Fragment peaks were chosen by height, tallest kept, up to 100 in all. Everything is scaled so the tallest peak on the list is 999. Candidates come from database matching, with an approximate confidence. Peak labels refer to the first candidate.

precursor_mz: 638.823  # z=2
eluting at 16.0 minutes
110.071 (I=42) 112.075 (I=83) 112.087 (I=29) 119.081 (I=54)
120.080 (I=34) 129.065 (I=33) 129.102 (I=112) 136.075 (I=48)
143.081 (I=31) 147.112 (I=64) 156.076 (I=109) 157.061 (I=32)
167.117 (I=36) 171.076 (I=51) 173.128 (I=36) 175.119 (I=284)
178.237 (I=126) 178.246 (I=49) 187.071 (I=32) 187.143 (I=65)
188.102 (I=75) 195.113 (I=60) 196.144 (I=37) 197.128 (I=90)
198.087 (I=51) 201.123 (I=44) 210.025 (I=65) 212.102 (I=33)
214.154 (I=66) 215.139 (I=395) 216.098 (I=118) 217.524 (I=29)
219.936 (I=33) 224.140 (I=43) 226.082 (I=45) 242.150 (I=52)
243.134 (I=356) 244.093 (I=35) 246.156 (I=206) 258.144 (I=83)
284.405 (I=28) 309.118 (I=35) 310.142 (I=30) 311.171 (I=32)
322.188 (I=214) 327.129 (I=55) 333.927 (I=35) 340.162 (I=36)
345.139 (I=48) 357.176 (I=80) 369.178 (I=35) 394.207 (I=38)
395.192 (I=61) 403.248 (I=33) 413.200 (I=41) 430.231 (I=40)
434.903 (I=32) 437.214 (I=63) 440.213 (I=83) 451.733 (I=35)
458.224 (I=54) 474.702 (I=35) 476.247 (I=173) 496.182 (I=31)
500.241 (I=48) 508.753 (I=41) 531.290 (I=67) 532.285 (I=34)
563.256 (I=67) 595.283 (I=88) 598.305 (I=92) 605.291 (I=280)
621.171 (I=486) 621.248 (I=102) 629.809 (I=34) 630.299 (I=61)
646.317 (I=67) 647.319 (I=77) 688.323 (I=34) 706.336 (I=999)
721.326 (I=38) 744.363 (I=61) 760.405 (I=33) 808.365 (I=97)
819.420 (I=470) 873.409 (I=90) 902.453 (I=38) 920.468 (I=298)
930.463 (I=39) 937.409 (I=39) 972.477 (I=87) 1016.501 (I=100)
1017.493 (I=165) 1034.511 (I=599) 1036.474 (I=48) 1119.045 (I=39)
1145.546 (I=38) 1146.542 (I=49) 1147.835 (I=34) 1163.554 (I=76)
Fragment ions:
ion	m/z
y1 +R	175.119
y2 +A	246.156
y4 +TE	476.247
y5 +E	605.291
y6 +T	706.336
y7 +L	819.420
y8 +T	920.468
y9 +N	1034.511
y10 +E	1163.554
b2 +LE	243.134
b3 +N	357.176
b4 +T	458.224
b8	902.453
y6-H2O	688.323
y8-H2O^2	451.733
y9-H2O	1016.501
y9-NH3	1017.493
y9-H2O^2	508.753
y10-H2O	1145.546
b4-H2O	440.213
a2	215.139
a4	430.231
internal-NT-CO	188.102
internal-NT-H2O	198.087
internal-NT	216.098
internal-EN-H2O	226.082
internal-EN	244.093
internal-ENT-H2O	327.129
internal-ENT	345.139
R-NH3 immonium	112.087
y10-H2O M+1	1146.542
First choice: LENTLTETEAR, 0.99
PTMs: none | Matched intensity: 56% | Observed mass: 1275.631 Da | Cleavage: one end was not made by the enzyme | Residues whose order the peaks leave open: none

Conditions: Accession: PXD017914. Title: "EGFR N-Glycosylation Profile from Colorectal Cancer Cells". The sample is from Homo sapiens. Experimental condition: material: EGFR immunoprecipitate from colorectal cancer cells (in-gel digest); extract: EGFR immunoprecipitation, ~170 kDa gel band. Proteins were subjected to digestion with trypsin. Setup: Orbitrap Fusion, HCD.